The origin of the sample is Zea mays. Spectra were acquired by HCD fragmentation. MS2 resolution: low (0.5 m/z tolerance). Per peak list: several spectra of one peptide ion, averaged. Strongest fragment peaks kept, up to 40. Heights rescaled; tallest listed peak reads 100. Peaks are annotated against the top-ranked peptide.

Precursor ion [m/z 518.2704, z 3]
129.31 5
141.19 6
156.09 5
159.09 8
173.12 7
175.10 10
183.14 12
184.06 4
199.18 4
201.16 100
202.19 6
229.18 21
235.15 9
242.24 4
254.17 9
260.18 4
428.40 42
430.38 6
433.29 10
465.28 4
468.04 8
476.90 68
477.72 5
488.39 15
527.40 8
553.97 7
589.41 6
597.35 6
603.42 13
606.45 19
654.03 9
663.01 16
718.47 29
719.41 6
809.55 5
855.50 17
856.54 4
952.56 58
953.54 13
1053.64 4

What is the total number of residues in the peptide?
14 residues.

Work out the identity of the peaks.
- 175.10: y_1
- 201.16: a_2
- 229.18: b_2
- 428.40: y_7²⁺
- 476.90: y_8²⁺
- 488.39: y_4
- 527.40: y_9²⁺
- 553.97: y_10-H2O²⁺
- 597.35: y_11-H2O²⁺
- 603.42: y_5
- 606.45: y_11²⁺
- 654.03: y_12-H2O²⁺
- 663.01: y_12²⁺
- 718.47: y_6
- 855.50: y_7
- 856.54: y_7 13C
- 952.56: y_8
- 953.54: y_8 13C
- 1053.64: y_9

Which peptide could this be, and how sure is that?
DLLSATPHDDLLSR
How sure: firm

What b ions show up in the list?
b2.